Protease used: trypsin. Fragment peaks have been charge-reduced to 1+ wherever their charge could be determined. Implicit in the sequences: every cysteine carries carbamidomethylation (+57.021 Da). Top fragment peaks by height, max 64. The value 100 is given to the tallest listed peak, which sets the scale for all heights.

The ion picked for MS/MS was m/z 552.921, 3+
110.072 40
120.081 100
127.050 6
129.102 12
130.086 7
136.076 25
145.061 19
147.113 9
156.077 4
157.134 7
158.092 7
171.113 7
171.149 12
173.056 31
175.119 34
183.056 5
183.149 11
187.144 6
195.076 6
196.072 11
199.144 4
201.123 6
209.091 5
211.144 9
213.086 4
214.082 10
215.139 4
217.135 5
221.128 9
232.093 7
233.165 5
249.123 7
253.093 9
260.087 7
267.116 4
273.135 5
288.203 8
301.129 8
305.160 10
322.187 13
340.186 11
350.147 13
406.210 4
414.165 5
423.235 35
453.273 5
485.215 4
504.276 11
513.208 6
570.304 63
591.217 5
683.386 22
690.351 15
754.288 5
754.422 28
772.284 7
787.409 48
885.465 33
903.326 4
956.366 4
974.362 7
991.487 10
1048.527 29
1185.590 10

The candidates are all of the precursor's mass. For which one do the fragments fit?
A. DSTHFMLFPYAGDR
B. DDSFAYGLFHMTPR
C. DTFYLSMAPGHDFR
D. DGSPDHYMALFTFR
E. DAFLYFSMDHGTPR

D, DGSPDHYMALFTFR.

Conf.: 0.99
Peak annotations: 110.072 = imm. H | 120.081 = imm. F | 136.076 = imm. Y | 145.061 = a2 | 158.092 = y1-NH3 | 173.056 = b2 | 175.119 = y1 | 213.086 = int. PD | 221.128 = int. FT-CO | 232.093 = a3 | 249.123 = int. FT | 253.093 = int. DH | 260.087 = b3 | 273.135 = int. HY-CO | 301.129 = int. HY | 305.160 = y2-NH3 | 322.187 = y2 | 350.147 = int. PDH | 406.210 = y3-NH3 | 423.235 = y3 | 513.208 = int. PDHY | 570.304 = y4 | 591.217 = b6-H2O | 683.386 = y5 | 754.422 = y6 | 772.284 = b7 | 885.465 = y7 | 903.326 = b8 | 974.362 = b9 | 1048.527 = y8 | 1185.590 = y9